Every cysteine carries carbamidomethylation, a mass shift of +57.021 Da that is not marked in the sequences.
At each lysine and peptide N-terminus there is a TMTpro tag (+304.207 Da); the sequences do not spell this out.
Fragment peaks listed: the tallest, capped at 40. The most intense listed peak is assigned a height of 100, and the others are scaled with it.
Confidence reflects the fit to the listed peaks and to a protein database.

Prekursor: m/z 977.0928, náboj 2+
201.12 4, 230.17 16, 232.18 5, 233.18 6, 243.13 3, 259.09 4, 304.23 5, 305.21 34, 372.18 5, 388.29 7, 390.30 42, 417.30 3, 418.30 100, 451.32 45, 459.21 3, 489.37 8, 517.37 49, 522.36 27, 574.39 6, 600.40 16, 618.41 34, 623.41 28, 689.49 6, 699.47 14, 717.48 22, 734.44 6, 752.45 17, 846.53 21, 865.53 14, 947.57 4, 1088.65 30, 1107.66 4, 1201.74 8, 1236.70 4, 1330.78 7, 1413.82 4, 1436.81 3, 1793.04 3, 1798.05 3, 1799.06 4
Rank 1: LVTVEELLETAK 99%
Mods: only the fixed ones; Chemical formula: C76[13C]14H155N15[15N]4O27; Error: +1.0 ppm; Share of listed intensity explained: 90%; Bonds covered: 10 of 11; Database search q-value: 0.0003; From protein: T-complex 11 like 1 (Tcp11l1, A0A8I5ZPS2); Location: 60-71; Taxon: Rattus norvegicus; Observed mass: 1952.171 Da
Identified fragments: 451.32 [y1]; 522.36 [y2]; 623.41 [y3]; 752.45 [y4]; 865.53 [y5]; 1107.66 [y7]; 1236.70 [y8]; 1436.81 [y10]; 418.30 [b1]; 517.37 [b2]; 618.41 [b3]; 717.48 [b4]; 846.53 [b5]; 1088.65 [b7]; 1201.74 [b8]; 1330.78 [b9]; 734.44 [y4-H2O]; 600.40 [b3-H2O]; 699.47 [b4-H2O]; 1413.82 [b10-H2O]; 390.30 [a1]; 489.37 [a2]; 689.49 [a4]; 201.12 [internal VT]; 243.13 [internal EL]; 259.09 [internal EE]; 372.18 [internal EEL]; 459.21 [internal TVEE]; 305.21 [whole tag]

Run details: Sample species: Rattus norvegicus. The protease here was trypsin. Mass spectrometer: Orbitrap Fusion. Fragmentation method: HCD.